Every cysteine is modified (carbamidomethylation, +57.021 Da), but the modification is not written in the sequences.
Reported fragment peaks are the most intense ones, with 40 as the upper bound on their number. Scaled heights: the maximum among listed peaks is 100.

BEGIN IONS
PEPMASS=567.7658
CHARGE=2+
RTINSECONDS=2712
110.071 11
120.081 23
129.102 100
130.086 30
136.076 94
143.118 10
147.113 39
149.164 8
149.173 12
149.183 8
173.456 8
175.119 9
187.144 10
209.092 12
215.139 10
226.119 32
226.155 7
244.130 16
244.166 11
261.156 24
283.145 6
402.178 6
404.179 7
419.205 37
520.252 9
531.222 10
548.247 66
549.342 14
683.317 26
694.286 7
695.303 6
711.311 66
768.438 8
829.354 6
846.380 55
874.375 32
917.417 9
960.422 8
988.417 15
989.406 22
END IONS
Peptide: RFDEYYNK (confidence 0.99)
Precursor mass error: +2.5 ppm
Bonds covered: 5 of 7
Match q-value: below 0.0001
Protein match: Adhesion protein FadA (HMPREF0397_2093, D5RFV8)
Organism: Fusobacterium nucleatum
Marked peaks:
y1-H2O 129.102
imm(Y) 136.076
b5 711.311
b4 548.247
a6 846.380
y1 147.113
b3 419.205
b6 874.375
y1-NH3 130.086
a5 683.317
y2 261.156
imm(F) 120.081
y2-NH3 244.130
b7 988.417
b4-NH3 531.222
a4 520.252
a7 960.422
b5-NH3 694.286
b3-NH3 402.178

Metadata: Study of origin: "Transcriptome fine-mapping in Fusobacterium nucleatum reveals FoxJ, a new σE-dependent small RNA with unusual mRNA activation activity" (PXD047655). Organism: Fusobacterium nucleatum subsp. nucleatum ATCC 23726. Recorded for this sample: strain: ATCC 23726; material: cells; genome: NZ_CP028109.1. Protein cleavage by trypsin. Peptides were fragmented with HCD and the spectra were recorded on Orbitrap Fusion.